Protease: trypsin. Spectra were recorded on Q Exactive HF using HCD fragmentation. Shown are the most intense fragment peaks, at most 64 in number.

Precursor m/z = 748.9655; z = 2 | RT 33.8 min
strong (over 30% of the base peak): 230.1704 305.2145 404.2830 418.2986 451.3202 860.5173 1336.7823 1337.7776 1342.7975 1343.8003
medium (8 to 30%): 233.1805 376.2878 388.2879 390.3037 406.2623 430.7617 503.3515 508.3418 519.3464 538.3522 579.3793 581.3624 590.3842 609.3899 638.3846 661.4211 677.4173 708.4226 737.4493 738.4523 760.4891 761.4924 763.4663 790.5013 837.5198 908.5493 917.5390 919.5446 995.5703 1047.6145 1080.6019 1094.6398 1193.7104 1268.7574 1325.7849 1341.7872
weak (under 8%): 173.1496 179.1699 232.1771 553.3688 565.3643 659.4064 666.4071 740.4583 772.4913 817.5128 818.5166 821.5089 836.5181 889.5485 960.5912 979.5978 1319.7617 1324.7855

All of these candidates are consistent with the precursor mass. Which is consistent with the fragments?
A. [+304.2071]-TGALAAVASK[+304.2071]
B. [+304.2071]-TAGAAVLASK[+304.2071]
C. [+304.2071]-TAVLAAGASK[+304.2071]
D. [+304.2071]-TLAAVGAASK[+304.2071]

D fits best.

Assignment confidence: 0.90
Matched peaks: 305.2145 [intact tag]; 406.2623 [b1]; 451.3202 [y1]; 519.3464 [b2]; 538.3522 [y2]; 590.3842 [b3]; 609.3899 [y3]; 661.4211 [b4]; 737.4493 [y5]; 740.4583 [prec-NH3 2+]; 760.4891 [b5]; 817.5128 [b6]; 836.5181 [y6]; 889.5485 [y7-H2O]